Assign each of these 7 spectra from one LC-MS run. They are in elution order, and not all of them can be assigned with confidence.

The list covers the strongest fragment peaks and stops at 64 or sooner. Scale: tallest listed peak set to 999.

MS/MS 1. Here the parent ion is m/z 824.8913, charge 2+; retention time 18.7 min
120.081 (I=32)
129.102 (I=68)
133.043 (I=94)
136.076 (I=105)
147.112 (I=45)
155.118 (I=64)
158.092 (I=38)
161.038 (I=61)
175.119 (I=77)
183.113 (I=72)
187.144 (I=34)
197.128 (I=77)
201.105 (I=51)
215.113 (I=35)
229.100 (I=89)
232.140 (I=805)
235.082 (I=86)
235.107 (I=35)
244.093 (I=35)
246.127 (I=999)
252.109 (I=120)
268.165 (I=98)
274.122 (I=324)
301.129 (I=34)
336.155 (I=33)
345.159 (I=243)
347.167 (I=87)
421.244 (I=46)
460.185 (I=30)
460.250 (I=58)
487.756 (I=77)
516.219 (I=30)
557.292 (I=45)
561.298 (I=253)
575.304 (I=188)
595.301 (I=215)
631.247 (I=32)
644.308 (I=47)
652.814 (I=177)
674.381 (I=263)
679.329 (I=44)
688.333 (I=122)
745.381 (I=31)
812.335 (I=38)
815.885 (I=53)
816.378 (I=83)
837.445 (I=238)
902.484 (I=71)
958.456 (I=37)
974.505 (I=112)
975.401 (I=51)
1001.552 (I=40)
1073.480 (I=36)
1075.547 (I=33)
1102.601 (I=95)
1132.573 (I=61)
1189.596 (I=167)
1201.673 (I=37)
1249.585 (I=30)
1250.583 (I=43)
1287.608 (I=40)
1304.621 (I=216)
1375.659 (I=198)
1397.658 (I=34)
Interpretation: C[Carbamidomethyl]LAN[Deamidated]GGTHYITLDGR
Match confidence: 0.99
Mass error: +0.3 ppm; Intensity explained: 74%; Bonds covered: 13 of 14
Identified fragments:
m/z 175.119: y1
m/z 232.140: y2
m/z 347.167: y3
m/z 460.250: y4
m/z 561.298: y5
m/z 674.381: y6
m/z 837.445: y7
m/z 974.505: y8
m/z 487.756: y8^2
m/z 1075.547: y9
m/z 1132.573: y10
m/z 1189.596: y11
m/z 595.301: y11^2
m/z 1304.621: y12
m/z 652.814: y12^2
m/z 1375.659: y13
m/z 688.333: y13^2
m/z 274.122: b2
m/z 345.159: b3
m/z 460.185: b4
m/z 812.335: b8
m/z 975.401: b9
m/z 158.092: y1-17
m/z 215.113: y2-17
m/z 679.329: y13-18^2
m/z 133.043: a1
m/z 246.127: a2
m/z 815.885: prec-18^2
m/z 816.378: prec-17^2
m/z 244.093: int(AN[Deamidated]G)
m/z 301.129: int(HY)
m/z 136.076: Y immonium

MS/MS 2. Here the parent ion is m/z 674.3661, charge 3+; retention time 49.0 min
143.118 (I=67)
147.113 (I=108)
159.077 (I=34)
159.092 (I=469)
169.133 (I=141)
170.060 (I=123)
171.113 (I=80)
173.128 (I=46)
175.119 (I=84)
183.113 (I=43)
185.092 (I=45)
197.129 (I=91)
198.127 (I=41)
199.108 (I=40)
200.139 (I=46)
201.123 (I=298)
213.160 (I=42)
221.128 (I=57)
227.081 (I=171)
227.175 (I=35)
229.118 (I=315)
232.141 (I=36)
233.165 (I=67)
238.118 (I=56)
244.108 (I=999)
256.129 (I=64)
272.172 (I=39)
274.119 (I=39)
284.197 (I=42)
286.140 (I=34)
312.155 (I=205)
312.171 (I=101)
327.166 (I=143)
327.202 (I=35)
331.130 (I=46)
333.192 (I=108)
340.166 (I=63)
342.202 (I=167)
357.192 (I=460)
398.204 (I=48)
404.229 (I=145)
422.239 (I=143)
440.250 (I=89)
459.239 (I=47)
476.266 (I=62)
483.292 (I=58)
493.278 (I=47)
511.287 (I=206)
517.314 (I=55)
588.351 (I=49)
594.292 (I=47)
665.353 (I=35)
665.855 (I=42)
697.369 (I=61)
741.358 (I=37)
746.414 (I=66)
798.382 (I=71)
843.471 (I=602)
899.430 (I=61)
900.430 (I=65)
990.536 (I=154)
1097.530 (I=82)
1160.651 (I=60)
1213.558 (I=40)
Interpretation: FAKGNRWGLFPSAALAWK as its M+1 isotope
Match confidence: 0.70
Other candidates: FAKGN[Deamidated]RWGLFPSAALAWK, probability 0.20
The extra dalton could be deamidation or an isotope peak.
Identified fragments (top candidate):
m/z 147.113: y1
m/z 333.192: y2
m/z 517.314: y4
m/z 588.351: y5
m/z 746.414: y7
m/z 843.471: y8
m/z 422.239: y8^2
m/z 990.536: y9
m/z 1160.651: y11
m/z 404.229: b4
m/z 459.239: b8^2
m/z 665.353: y12-17^2
m/z 238.118: int(PSA-18)
m/z 256.129: int(PSA)
m/z 327.166: int(PSAA)
m/z 327.202: int(AALA)
m/z 357.192: int(WGL)
m/z 440.250: int(PSAAL)
m/z 511.287: int(PSAALA)
m/z 159.092: W immonium
m/z 665.855: y12-17^2+i

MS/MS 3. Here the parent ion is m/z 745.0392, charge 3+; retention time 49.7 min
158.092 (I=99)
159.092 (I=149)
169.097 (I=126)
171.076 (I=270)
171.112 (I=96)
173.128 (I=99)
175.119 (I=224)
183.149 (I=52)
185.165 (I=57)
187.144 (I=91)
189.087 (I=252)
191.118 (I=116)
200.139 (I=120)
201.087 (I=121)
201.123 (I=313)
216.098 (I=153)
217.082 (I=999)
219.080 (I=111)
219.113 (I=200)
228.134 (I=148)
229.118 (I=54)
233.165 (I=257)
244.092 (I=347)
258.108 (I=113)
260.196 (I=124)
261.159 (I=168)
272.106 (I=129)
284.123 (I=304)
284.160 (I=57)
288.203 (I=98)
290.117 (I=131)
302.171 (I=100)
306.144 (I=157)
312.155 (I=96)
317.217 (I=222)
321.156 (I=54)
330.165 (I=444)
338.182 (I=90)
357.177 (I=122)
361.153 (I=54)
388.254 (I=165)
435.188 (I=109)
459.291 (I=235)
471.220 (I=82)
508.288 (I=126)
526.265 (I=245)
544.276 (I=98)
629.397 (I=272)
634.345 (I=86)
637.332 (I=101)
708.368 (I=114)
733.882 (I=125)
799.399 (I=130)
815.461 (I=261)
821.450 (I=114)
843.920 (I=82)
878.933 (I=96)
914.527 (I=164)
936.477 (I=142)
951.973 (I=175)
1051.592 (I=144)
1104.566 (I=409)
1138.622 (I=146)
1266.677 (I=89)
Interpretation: TDIFASMAEGASHVADGIAAGIK as its M+1 isotope
Match confidence: 0.99
Intensity explained: 50%; Bonds covered: 14 of 22
Identified fragments:
m/z 260.196: y2
m/z 317.217: y3
m/z 388.254: y4
m/z 459.291: y5
m/z 629.397: y7
m/z 815.461: y9
m/z 914.527: y10
m/z 1051.592: y11
m/z 1138.622: y12
m/z 1266.677: y14
m/z 733.882: y16^2
m/z 799.399: y17^2
m/z 951.973: y20^2
m/z 217.082: b2
m/z 330.165: b3
m/z 312.155: b3-18
m/z 189.087: a2
m/z 302.171: a3
m/z 216.098: int(GAS)
m/z 244.092: int(ADG)
m/z 258.108: int(AEG)
m/z 272.106: int(ASM-18)
m/z 290.117: int(ASM)
m/z 306.144: int(FAS)
m/z 357.177: int(ADGI)
m/z 361.153: int(ASMA)

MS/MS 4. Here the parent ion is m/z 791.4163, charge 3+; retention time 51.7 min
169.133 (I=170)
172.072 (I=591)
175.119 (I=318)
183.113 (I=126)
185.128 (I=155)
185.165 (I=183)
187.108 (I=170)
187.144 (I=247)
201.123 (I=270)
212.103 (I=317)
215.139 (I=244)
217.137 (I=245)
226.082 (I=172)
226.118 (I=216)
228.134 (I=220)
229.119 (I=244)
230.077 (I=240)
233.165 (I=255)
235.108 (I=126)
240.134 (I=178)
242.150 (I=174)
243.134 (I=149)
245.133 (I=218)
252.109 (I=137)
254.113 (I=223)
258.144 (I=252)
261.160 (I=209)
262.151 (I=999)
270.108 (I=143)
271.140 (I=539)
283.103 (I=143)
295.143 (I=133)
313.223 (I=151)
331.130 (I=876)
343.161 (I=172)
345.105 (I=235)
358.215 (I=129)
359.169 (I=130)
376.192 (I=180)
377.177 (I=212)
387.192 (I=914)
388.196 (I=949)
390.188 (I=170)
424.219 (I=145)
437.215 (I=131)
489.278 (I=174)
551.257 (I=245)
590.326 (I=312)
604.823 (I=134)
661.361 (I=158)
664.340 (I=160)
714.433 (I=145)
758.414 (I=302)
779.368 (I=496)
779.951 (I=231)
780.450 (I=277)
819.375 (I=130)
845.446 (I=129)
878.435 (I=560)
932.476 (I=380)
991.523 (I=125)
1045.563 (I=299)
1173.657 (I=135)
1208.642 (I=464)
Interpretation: NGVEASVLFFVPLHTWAEVQK as its M+1 isotope
Match confidence: 0.45
Identified fragments:
m/z 1208.642: y10
m/z 604.823: y10^2
m/z 172.072: b2
m/z 271.140: b3
m/z 258.144: y2-17
m/z 254.113: b3-17

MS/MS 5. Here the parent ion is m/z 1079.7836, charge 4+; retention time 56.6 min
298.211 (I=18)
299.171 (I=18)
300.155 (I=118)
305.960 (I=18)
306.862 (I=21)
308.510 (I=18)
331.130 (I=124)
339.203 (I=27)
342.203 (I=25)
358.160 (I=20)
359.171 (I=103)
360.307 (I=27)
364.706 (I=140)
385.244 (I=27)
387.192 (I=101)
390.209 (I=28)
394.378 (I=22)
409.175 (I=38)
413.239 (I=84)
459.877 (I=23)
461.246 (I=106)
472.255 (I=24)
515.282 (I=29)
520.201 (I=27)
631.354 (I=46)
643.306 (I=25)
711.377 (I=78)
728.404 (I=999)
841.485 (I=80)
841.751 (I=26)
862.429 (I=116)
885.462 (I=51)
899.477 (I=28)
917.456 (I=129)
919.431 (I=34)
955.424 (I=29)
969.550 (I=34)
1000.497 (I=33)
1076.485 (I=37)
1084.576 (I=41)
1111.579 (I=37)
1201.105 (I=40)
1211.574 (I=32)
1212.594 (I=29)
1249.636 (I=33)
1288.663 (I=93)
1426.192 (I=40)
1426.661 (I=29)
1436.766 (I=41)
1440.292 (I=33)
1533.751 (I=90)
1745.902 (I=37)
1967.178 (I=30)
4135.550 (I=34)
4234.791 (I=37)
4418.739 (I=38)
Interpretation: VLKEEGATAFTTNFDDLGEADITDPNFIGFDQIPGLASQR as its M+3 isotope
Match confidence: 0.55
Identified fragments:
m/z 390.209: y3
m/z 461.246: y4
m/z 631.354: y6
m/z 728.404: y7
m/z 364.706: y7^2
m/z 841.485: y8
m/z 969.550: y9
m/z 1084.576: y10
m/z 1288.663: y12
m/z 899.477: b9
m/z 711.377: y7-17
m/z 1211.574: b23-17^2
m/z 300.155: int(LGE)
m/z 339.203: int(QIP)
m/z 359.171: int(PNF)
m/z 472.255: int(PNFI)

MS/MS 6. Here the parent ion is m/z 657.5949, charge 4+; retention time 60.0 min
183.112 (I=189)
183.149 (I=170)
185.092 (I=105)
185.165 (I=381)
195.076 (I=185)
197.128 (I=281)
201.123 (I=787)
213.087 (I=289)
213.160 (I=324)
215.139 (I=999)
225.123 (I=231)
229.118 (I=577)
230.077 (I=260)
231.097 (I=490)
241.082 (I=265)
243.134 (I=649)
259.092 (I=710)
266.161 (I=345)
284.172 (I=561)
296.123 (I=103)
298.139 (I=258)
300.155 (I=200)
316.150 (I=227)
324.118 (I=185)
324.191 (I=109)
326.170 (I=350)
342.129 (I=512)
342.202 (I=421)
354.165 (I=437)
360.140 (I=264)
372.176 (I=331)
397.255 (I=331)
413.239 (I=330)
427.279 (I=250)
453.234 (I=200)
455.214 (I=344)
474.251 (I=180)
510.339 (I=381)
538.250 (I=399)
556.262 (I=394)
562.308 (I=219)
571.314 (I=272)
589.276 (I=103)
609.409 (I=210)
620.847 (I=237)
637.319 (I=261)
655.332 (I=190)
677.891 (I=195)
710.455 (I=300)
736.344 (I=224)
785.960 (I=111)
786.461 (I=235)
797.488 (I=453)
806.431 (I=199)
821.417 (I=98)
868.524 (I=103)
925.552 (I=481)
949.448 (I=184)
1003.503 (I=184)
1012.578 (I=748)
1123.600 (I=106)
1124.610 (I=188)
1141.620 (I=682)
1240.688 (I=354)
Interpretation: ETELTVDNIEEIVESGASTVLLHK as its M+1 isotope
Match confidence: 0.98
Intensity explained: 79%; Bonds covered: 14 of 23
Identified fragments:
m/z 284.172: y2
m/z 397.255: y3
m/z 510.339: y4
m/z 609.409: y5
m/z 710.455: y6
m/z 797.488: y7
m/z 868.524: y8
m/z 925.552: y9
m/z 1012.578: y10
m/z 1141.620: y11
m/z 571.314: y11^2
m/z 1240.688: y12
m/z 620.847: y12^2
m/z 806.431: y15^2
m/z 231.097: b2
m/z 360.140: b3
m/z 266.161: y2-18
m/z 1123.600: y11-18
m/z 562.308: y11-18^2
m/z 213.087: b2-18
m/z 342.129: b3-18
m/z 455.214: b4-18
m/z 556.262: b5-18
m/z 655.332: b6-18
m/z 183.112: int(TV-18)
m/z 185.165: int(IV-28)
m/z 197.128: int(LT-18)
m/z 201.123: int(TV)
m/z 213.160: int(IV)
m/z 215.139: int(LT)
m/z 225.123: int(EL-18)
m/z 229.118: int(VE)
m/z 230.077: int(DN)
m/z 241.082: int(EE-18)
m/z 243.134: int(EL)
m/z 259.092: int(EE)
m/z 298.139: int(TVD-18)
m/z 316.150: int(TVD)
m/z 324.191: int(EIV-18)
m/z 342.202: int(EIV)
m/z 354.165: int(IEE-18)
m/z 372.176: int(IEE)
m/z 1124.610: y11-18+i

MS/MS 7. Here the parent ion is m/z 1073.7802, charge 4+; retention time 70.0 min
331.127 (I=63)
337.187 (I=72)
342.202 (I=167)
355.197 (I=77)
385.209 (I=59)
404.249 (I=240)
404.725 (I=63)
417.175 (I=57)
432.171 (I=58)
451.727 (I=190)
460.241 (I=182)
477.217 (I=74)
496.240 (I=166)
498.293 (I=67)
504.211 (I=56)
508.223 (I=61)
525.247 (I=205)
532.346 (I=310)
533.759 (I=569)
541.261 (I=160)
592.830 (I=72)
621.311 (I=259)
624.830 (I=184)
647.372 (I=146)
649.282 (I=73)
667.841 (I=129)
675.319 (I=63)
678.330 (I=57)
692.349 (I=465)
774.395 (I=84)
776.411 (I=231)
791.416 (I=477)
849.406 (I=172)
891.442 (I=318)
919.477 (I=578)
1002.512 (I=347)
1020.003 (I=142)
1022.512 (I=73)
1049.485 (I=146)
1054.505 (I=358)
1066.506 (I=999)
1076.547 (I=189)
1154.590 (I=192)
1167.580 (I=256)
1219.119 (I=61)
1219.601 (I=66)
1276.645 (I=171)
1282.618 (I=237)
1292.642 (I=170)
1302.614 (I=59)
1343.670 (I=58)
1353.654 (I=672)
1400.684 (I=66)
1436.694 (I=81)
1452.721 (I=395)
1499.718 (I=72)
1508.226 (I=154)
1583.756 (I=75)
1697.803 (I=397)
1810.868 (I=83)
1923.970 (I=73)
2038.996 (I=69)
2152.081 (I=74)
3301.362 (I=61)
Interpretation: LNANAHAVQM[Oxidation]PIGSADTFEGVIDLINMVADIYDEDKLGSK as its M+1 isotope
Match confidence: 0.99
Intensity explained: 86%; Bonds covered: 25 of 39
Identified fragments:
m/z 404.249: y4
m/z 532.346: y5
m/z 647.372: y6
m/z 776.411: y7
m/z 891.442: y8
m/z 1054.505: y9
m/z 1167.580: y10
m/z 1282.618: y11
m/z 1353.654: y12
m/z 1452.721: y13
m/z 1583.756: y14
m/z 1697.803: y15
m/z 849.406: y15^2
m/z 1923.970: y17
m/z 2038.996: y18
m/z 1020.003: y18^2
m/z 2152.081: y19
m/z 1076.547: y19^2
m/z 1154.590: y21^2
m/z 1219.119: y22^2
m/z 1292.642: y23^2
m/z 1400.684: y25^2
m/z 1508.226: y28^2
m/z 621.311: b6
m/z 692.349: b7
m/z 791.416: b8
m/z 919.477: b9
m/z 460.241: b9^2
m/z 1066.506: b10
m/z 533.759: b10^2
m/z 1276.645: b12
m/z 1499.718: y28-17^2
m/z 675.319: b7-17
m/z 774.395: b8-17
m/z 451.727: b9-17^2
m/z 1002.512: b10-64
m/z 1049.485: b10-17
m/z 525.247: b10-17^2
m/z 331.127: int(GSAD)
m/z 342.202: int(IDL)
m/z 355.197: int(PIGS)
m/z 385.209: int(GVID)
m/z 541.261: int(PIGSAD)

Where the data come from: Protease used: trypsin. The mass spectrometer used was Q Exactive, with HCD as the fragmentation method.